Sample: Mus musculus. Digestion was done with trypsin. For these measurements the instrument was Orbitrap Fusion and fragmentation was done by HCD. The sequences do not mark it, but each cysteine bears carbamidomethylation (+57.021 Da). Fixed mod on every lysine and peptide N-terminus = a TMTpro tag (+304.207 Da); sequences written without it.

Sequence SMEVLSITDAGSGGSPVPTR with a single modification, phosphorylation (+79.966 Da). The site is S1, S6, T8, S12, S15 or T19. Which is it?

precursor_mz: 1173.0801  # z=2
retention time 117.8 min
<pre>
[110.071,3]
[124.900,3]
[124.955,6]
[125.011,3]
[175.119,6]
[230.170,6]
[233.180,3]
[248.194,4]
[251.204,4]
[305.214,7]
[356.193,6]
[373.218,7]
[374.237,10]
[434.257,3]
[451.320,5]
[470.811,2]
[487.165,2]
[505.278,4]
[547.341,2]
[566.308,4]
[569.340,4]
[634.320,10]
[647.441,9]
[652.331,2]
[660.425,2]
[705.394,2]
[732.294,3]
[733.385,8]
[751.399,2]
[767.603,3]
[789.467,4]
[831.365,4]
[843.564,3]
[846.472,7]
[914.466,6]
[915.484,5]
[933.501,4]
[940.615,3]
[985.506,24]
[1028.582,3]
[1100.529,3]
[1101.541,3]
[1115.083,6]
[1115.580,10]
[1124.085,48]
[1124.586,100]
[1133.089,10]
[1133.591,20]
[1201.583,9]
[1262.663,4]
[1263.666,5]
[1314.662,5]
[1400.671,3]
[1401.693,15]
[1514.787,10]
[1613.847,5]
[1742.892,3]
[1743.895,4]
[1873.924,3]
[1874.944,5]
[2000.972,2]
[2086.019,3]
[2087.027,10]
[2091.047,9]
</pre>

Fits S1, not S6: y15 at 1401.693, y16 at 1514.787 and y17 at 1613.847. Localization to S1 is in line with y13 at 1201.583, y15 at 1401.693 and y16 at 1514.787; localization to T8 is not. y11 at 985.506, y15 at 1401.693 and y16 at 1514.787 will fit S1 but will not fit S12. The site is S1, that is, S(ph)MEVLSITDAGSGGSPVPTR.

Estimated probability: 0.99
Identified fragments: 175.119 is y1, 305.214 is tag ion, 356.193 is y3-NH3, 373.218 is y3, 505.278 is b2-H3PO4, 569.340 is y5, 634.320 is b3-H3PO4, 732.294 is b3, 733.385 is b4-H3PO4, 831.365 is b4, 846.472 is b5-H3PO4, 914.466 is y10, 933.501 is b6-H3PO4, 985.506 is y11, 1100.529 is y12, 1101.541 is y12 13C, 1124.085 is p-H3PO4²⁺, 1124.586 is p-H3PO4²⁺ 13C, 1201.583 is y13, 1262.663 is b9-H3PO4, 1263.666 is b9-H3PO4 13C, 1314.662 is y14, 1401.693 is y15, 1514.787 is y16, 1613.847 is y17, 1742.892 is y18, 1743.895 is y18 13C, 1873.924 is y19, 1874.944 is b17-H3PO4